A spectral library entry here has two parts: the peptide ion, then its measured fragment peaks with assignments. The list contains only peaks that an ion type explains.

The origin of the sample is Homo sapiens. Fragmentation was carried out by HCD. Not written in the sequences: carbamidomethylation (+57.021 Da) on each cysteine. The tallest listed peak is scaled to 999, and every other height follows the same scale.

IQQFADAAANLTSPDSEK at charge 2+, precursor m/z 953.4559
185.0907 | 94 int SP
225.1237 | 238 b2-NH3
242.1501 | 683 b2
257.1244 | 135 int QQ
332.1087 | 157 int DSE
334.1404 | 123 int FAD
347.1690 | 140 int QFA
370.2094 | 807 b3
575.2690 | 999 y5
662.2941 | 488 y6
763.3538 | 721 y7
944.9479 | 237 precursor-NH3 2+
990.4720 | 602 y9
1061.5121 | 797 y10
1132.5475 | 792 y11
1203.5830 | 457 y12
1318.6156 | 773 y13
1389.6481 | 899 y14
1536.7151 | 681 y15
1664.7891 | 295 y16
How sure: 0.90